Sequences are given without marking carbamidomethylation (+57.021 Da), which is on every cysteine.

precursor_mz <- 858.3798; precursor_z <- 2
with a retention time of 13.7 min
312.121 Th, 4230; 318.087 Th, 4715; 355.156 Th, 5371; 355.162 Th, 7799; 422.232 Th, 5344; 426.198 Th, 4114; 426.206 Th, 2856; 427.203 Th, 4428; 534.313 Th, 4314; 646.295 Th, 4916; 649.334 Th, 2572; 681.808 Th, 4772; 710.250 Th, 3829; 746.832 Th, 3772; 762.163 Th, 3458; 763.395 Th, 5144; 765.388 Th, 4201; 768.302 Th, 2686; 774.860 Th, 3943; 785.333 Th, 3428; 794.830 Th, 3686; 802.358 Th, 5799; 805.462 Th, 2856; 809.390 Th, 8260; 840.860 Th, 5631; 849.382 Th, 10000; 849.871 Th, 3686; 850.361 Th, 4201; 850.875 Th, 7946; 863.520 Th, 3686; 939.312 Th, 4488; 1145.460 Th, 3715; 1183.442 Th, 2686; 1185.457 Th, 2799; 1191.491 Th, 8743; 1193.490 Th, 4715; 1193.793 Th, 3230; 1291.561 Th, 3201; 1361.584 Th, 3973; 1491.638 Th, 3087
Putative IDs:
  PQEAVY[+79.9663]GQNDIHHK [99%]
Mods: phosphorylation on Y6
Monoisotopic mass: 1714.7464 Da
Precursor error: -0.8 ppm
Bonds covered: 8 of 13
Source protein: Ras GTPase-activating protein-binding protein 2 (G3BP2, Q9UN86)
Neutral mass: 1714.745 Da
Assigned peaks:
534.313	y4
649.334	y5 +D
763.395	y6 +N
1191.491	y9 +Y[+79.9663]GQ
1361.584	y11 +AV
355.162	b3 +PQE
426.198	b4 +A
768.302	b6 +VY[+79.9663]
785.333	b13^2
809.390	prec-H3PO4^2
849.382	prec-H2O^2
849.871	prec-NH3^2

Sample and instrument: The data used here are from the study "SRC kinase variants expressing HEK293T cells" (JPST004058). The specimen is from Homo sapiens. Conditions of this sample: strain: HEK293T; material: cell lysate; extract: TiO2 phosphopeptide enrichment. Digest: trypsin.